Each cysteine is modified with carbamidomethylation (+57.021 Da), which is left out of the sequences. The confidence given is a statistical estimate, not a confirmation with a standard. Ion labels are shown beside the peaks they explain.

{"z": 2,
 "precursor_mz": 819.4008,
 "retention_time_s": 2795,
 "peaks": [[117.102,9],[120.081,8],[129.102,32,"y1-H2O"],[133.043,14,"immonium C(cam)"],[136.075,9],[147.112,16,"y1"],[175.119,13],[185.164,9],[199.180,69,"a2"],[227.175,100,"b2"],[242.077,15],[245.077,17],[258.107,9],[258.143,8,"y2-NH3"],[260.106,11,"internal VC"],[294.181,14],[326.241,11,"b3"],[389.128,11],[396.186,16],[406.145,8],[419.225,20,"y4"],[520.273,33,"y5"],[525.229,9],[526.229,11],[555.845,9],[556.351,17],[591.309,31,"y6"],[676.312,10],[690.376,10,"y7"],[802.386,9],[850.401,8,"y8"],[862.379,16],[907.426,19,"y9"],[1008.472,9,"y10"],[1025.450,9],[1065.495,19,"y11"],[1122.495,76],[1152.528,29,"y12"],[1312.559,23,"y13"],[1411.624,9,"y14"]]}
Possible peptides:
1. ILVCSGTGCVATGSQK, probability 99%
Theoretical neutral mass: 1636.7913 Da; Intensity explained: 61%; Measured neutral mass: 1636.787 Da; Order not shown by the fragments: G13-Q15

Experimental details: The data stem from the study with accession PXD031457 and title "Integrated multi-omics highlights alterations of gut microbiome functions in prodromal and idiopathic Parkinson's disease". Multi-omics study (metagenomics, metatranscriptomics, metabolomics and metaproteomics) of fecal microbiomes from people with Parkinson's disease, people with idiopathic REM sleep behaviour disorder (a prodrome of Parkinson's disease) and healthy controls. These runs are label-free metaproteomics of stool samples, aimed at functional differences of the gut microbiome between the groups. Sample conditions: organism: human gut metagenome; material: feces. Enzyme: trypsin. Mass spectrometer: Q Exactive HF.